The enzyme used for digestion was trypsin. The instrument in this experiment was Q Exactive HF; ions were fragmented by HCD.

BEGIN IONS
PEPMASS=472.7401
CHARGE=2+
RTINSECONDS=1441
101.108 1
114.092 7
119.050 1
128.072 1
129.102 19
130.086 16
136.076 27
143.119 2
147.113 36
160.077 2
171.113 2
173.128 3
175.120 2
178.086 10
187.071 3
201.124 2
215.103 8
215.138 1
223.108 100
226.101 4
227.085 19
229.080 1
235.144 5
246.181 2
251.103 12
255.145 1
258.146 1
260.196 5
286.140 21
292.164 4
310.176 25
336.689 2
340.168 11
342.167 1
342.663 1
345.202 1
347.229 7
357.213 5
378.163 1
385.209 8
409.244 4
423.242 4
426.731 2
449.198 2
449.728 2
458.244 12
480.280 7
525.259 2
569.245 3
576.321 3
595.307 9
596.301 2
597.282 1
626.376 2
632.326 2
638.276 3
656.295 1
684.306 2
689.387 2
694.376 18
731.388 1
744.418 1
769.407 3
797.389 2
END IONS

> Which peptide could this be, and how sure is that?
SYVDAVYK
Probability: 0.99

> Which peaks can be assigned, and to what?
m/z 147.11: y1+
m/z 310.18: y2+
m/z 409.24: y3+
m/z 480.28: y4+
m/z 595.31: y5+
m/z 694.38: y6+
m/z 251.10: b2+
m/z 129.10: y1-H2O+
m/z 130.09: y1-NH3+
m/z 292.16: y2-H2O+
m/z 223.11: a2+
m/z 143.12: AV-CO internal
m/z 171.11: AV internal
m/z 187.07: DA internal
m/z 215.10: VD internal
m/z 286.14: VDA internal
m/z 378.16: YVD internal
m/z 385.21: VDAV internal
m/z 101.11: immonium K
m/z 136.08: immonium Y

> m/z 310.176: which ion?
The m/z 310.176 peak is y2+, meaning the last 2 residues (YK), charge 1+.

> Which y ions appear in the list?
y1, y2, y3, y4, y5 and y6.